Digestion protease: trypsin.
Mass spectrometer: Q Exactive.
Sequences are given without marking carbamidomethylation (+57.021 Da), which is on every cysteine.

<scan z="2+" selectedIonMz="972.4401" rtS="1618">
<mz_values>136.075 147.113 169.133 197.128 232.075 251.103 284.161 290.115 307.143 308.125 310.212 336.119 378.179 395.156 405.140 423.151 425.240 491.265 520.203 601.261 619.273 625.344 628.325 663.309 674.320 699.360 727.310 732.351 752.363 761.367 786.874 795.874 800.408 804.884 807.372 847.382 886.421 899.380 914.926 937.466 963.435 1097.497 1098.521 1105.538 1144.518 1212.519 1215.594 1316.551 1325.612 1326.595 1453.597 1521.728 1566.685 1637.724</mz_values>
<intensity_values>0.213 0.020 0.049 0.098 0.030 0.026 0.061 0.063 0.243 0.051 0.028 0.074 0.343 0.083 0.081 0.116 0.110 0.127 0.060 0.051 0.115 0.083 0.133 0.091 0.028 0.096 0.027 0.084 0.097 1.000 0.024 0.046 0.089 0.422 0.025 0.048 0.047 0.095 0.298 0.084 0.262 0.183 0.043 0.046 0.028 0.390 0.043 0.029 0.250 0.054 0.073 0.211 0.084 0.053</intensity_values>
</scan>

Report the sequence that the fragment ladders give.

With a charge of 2+, the precursor at m/z 972.4401 amounts to 1942.866 Da as a neutral molecule.

y series, reading in from the C-terminus, initial value water plus a proton (19.018):
y1 147.113: +128.095 = K
y2 307.143: +160.030 = C(+57.02)
y3 378.179: +71.036 = A
y4 491.265: +113.086 = L/I
y5 628.325: +137.060 = H
y6 699.360: +71.035 = A
y7 800.408: +101.048 = T
y8 937.466: +137.058 = H
y9 1097.497: +160.031 = C(+57.02)
y10 1212.519: +115.022 = D
y11 1325.612: +113.093 = L/I
y13 1521.728: +196.116 = a gap (could be P + V, in either order)
Interval from the last y ion to the full peptide (MH+): 422.14 = a gap that this step does not resolve

b series, reading in from the N-terminus, initial value a proton (1.007):
b? 336.119: +335.112 = a gap that this step does not resolve
b? 423.151: +87.032 = S
b? 520.203: +97.052 = P
b? 619.273: +99.070 = V
b? 732.351: +113.078 = L/I
b? 847.382: +115.031 = D
b? 1316.551: +469.169 = a gap that this step does not resolve
b? 1566.685: +250.134 = a gap (could be H + L/I, in either order)
b? 1637.724: +71.039 = A
Whole peptide (MH+, less water) minus the last b ion: 288.14 = a gap (could be C(+57.02) + K, in either order)

So far the sequence reads (335.112 Da)SPVLDCHTAHLACK, with masses in place of the unread parts. Each L may be isoleucine.

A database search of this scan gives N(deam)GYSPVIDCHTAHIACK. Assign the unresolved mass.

335.112: N(deam)GY, 335.112 by calculation
Peptide mass: 1942.867 Da (calculated).

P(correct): 99%
Identified fragments:
ion	m/z
Y immonium	136.075
y(1)	147.113
internal-PV-CO	169.133
internal-PV	197.128
internal-AC	232.075
internal-YS	251.103
internal-SPV	284.161
y(2)-NH3	290.115
y(2)	307.143
a(3)	308.125
internal-PVI	310.212
b(3)	336.119
y(3)	378.179
a(4)	395.156
b(4)-H2O	405.140
b(4)	423.151
internal-PVID	425.240
y(4)	491.265
b(5)	520.203
b(6)-H2O	601.261
b(6)	619.273
y(5)	628.325
y(11)(2+)	663.309
y(6)	699.360
b(13)(2+)	727.310
b(7)	732.351
y(13)-H2O(2+)	752.363
y(13)(2+)	761.367
y(14)-H2O(2+)	795.874
y(7)	800.408
y(14)(2+)	804.884
b(8)	847.382
y(15)(2+)	886.421
b(16)(2+)	899.380
y(16)(2+)	914.926
y(8)	937.466
prec-H2O(2+)	963.435
y(9)	1097.497
y(10)	1212.519
b(12)	1316.551
y(11)	1325.612
y(13)	1521.728
b(14)	1566.685
b(15)	1637.724